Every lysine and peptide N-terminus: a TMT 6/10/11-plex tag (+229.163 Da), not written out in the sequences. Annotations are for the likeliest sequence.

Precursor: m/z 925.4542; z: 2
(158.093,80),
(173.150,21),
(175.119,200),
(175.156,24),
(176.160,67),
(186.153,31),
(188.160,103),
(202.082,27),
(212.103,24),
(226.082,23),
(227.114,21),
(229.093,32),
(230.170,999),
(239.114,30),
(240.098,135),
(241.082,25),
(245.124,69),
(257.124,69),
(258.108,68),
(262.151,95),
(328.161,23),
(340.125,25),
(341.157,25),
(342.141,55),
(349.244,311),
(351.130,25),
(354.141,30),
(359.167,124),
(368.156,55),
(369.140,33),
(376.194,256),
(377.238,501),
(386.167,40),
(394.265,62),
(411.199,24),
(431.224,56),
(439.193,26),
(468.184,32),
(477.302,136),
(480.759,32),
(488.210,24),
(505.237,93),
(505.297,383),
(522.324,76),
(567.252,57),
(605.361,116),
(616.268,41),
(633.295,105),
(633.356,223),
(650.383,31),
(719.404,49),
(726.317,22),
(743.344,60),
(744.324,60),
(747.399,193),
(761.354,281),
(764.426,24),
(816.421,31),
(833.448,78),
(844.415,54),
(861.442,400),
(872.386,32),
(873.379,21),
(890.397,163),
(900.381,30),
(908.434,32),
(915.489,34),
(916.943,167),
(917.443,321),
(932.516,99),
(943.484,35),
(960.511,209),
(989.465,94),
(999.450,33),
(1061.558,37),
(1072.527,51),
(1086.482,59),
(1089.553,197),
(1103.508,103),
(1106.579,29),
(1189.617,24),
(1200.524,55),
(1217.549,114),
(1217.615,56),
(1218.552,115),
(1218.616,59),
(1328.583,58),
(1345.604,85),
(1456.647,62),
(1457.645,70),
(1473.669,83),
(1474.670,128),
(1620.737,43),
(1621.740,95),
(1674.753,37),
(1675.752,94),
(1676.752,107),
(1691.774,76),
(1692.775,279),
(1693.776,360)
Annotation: y1+ 175.119, y2+ 262.151, y3+ 376.194, y4+ 505.237, y5+ 633.295, y6+ 761.354, y7+ 890.397, y8+ 989.465, y9+ 1103.508, y10+ 1217.549, y11+ 1345.604, y12+ 1473.669, b1+ 377.238, b2+ 505.297, b3+ 633.356, b4+ 747.399, b5+ 861.442, b6+ 960.511, b7+ 1089.553, b8+ 1217.615, y1-NH3+ 158.093, y2-NH3+ 245.124, y3-NH3+ 359.167, y4-NH3+ 488.210, y5-NH3+ 616.268, y6-H2O+ 743.344, y6-NH3+ 744.324, y7-H2O+ 872.386, y9-NH3+ 1086.482, y10-NH3+ 1200.524, y11-NH3+ 1328.583, y12-NH3+ 1456.647, b5-NH3+ 844.415, b6-NH3+ 943.484, b7-NH3+ 1072.527, a1+ 349.244, a2+ 477.302, a3+ 605.361, a4+ 719.404, a5+ 833.448, a6+ 932.516, a7+ 1061.558, a8+ 1189.617, prec-NH3++ 916.943, int(NS) 202.082, int(NN) 229.093, int(EQ-H2O) 240.098, int(QQ) 257.124, int(EQ) 258.108, int(NNV) 328.161, int(EQQ-H2O) 368.156, int(EQQ) 386.167, whole tag 230.170, prec-NH3++ isotope 917.443, y10+ isotope 1218.552, b8+ isotope 1218.616, y12-NH3+ isotope 1457.645, y12+ isotope 1474.670
Match: FQQNNVEQQENSR
Estimated confidence: 99%
Could also be: -
Calculated monoisotopic mass: 1848.8917 Da
Error: +1.1 ppm
Intensity explained: 77%
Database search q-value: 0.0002
Protein match: Gag protein (gag, Q9NHF8)
Location: 231-243
Species: Drosophila melanogaster
Stretches of unproven order: none

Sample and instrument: The biological material was derived from Drosophila melanogaster. Experimental condition: run type: fraction series; strain: w1118; material: thorax (skeletal muscle), male; mixed conditions: age 1 week and 8 weeks; fraction: 12. The protease here was trypsin. Fragmentation was carried out by HCD, with Orbitrap Fusion as the instrument.